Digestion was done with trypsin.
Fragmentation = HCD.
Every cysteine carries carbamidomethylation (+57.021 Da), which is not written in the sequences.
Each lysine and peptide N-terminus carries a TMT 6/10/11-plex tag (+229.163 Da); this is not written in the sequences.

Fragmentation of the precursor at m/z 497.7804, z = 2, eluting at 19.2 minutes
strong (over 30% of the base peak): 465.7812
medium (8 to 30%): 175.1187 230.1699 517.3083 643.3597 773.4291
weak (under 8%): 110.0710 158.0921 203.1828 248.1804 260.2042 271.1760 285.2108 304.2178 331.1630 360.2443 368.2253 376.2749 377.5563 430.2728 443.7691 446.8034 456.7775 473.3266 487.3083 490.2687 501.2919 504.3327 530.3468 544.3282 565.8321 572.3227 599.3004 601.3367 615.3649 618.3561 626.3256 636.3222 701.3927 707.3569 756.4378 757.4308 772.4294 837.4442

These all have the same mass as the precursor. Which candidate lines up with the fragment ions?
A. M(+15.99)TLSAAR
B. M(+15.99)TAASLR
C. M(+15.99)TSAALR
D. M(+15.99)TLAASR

It's C: M(+15.99)TSAALR.

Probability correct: 99%
Annotation:
- y1-NH3, 158.0921
- y1, 175.1187
- cleaved tag, 230.1699
- y2-NH3, 271.1760
- y4, 430.2728
- p-CH4SO^2+, 465.7812
- y5, 517.3083
- b4-CH4SO, 572.3227
- y6, 618.3561
- b4, 636.3222
- b5-CH4SO, 643.3597
- b5, 707.3569